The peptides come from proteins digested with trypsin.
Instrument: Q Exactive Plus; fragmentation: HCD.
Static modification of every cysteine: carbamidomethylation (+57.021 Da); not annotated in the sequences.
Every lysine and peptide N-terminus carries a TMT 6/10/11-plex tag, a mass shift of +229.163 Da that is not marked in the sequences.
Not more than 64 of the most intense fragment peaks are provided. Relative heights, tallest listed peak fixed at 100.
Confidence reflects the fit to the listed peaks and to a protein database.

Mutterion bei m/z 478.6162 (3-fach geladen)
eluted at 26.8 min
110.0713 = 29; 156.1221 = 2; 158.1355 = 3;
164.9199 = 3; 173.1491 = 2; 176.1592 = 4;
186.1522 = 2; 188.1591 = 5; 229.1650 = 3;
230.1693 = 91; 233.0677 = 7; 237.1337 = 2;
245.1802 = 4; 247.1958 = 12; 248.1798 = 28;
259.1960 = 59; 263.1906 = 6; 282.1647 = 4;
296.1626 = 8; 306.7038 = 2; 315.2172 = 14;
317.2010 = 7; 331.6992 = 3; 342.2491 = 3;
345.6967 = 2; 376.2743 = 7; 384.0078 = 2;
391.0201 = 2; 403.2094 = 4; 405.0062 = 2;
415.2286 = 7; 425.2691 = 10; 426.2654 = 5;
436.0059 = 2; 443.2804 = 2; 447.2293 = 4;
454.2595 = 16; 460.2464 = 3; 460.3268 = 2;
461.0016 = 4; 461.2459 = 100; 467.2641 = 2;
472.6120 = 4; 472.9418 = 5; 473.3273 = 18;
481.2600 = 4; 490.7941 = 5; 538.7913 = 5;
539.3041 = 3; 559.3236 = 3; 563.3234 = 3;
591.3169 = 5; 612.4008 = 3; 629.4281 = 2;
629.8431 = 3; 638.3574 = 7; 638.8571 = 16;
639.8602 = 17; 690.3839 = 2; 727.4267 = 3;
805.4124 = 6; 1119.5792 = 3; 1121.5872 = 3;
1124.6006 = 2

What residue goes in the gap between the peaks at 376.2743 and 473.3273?
That is a gap of 97.0530, so it matches proline (P) (residue mass 97.0528).

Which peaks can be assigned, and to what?
y1 at 376.2743; y2 at 473.3273; y3 at 629.4281; y3^2 at 315.2172; y6^2 at 490.7941; y7^2 at 559.3236; b1 at 317.2010; b2 at 454.2595; b3 at 591.3169; b3^2 at 296.1626; b4 at 690.3839; b4^2 at 345.6967; b5 at 805.4124; b5^2 at 403.2094; b6^2 at 481.2600; y3-NH3 at 612.4008; y3-NH3^2 at 306.7038; y4-NH3 at 727.4267; a2 at 426.2654; a3 at 563.3234; parent-H2O^3 at 472.6120; parent-NH3^3 at 472.9418; imm. H at 110.0713; tag ion at 230.1693

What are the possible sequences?
SHHVDRPK
Probability: 0.99